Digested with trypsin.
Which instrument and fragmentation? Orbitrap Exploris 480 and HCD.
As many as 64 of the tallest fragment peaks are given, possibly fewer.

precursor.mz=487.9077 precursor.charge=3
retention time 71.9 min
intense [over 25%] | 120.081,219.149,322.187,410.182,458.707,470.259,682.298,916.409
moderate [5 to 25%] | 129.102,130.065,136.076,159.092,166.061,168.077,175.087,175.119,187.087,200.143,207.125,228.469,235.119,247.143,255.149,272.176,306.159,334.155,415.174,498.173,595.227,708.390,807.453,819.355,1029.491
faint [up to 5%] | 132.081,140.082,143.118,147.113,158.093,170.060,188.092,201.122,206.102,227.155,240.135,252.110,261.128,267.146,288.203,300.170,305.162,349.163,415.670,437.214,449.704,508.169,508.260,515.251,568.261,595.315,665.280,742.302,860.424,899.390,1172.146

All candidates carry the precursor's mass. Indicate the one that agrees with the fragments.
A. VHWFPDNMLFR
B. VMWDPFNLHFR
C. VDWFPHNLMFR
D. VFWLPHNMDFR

Candidate D: VFWLPHNMDFR.

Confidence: secure, 99%
Fragment annotation:
120.081  F immonium
916.409  y7
322.187  y2
219.149  a2
458.707  y7^2+
410.182  y6^2+
682.298  y5
272.176  int. WL-CO
235.119  int. PH
159.092  W immonium
334.155  int. FW
819.355  y6
175.119  y1
306.159  int. FW-CO
595.227  int. PHNMD
498.173  int. HNMD
247.143  b2
1029.491  y8
207.125  int. PH-CO
899.390  y7-NH3
515.251  y8^2+
305.162  y2-NH3
437.214  y3
158.093  y1-NH3
300.170  int. WL
449.704  y7-H2O^2+
252.110  int. HN
349.163  int. PHN
742.302  int. PHNMDF